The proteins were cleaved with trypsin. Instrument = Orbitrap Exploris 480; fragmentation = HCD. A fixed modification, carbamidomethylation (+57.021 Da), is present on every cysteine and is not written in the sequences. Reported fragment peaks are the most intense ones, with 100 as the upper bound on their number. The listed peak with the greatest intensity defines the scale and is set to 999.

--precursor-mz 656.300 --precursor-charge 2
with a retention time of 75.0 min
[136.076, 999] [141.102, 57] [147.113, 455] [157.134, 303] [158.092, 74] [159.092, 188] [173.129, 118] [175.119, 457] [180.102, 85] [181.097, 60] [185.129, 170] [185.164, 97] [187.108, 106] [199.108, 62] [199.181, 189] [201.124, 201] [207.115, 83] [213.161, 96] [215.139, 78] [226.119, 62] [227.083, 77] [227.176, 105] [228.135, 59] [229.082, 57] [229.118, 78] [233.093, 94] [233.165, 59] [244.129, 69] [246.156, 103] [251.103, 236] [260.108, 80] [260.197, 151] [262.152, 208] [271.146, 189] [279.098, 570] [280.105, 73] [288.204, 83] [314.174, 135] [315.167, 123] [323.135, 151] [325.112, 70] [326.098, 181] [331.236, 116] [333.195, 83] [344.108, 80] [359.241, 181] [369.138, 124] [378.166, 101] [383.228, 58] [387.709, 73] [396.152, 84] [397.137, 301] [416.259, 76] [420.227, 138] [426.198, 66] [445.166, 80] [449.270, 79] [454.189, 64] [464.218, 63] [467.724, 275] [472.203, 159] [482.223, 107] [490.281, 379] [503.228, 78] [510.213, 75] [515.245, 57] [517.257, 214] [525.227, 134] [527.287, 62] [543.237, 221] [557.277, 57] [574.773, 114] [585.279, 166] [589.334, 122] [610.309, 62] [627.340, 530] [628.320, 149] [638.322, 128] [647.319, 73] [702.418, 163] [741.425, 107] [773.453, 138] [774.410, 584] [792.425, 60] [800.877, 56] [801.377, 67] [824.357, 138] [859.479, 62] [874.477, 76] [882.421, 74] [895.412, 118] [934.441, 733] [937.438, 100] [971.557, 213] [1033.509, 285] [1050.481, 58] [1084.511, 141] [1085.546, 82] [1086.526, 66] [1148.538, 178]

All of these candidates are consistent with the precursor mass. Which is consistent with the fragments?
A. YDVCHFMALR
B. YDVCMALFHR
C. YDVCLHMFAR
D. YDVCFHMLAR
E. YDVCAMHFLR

Pick D, YDVCFHMLAR. How many b and y ions match? 14 for A, 11 for B, 12 for C, 16 for D and 12 for E.

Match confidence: very strong, 99%
Peak labels:
136.076 → imm(Y)
157.134 → internal LA-CO
158.092 → y1-NH3+
175.119 → y1+
185.129 → internal LA
246.156 → y2+
251.103 → a2+
260.108 → internal VC
279.098 → b2+
314.174 → y5++
359.241 → y3+
378.166 → b3+
387.709 → y6++
445.166 → internal CFH
467.724 → y7++
490.281 → y4+
517.257 → y8++
574.773 → y9++
610.309 → y5-NH3+
627.340 → y5+
774.410 → y6+
934.441 → y7+
1033.509 → y8+
1148.538 → y9+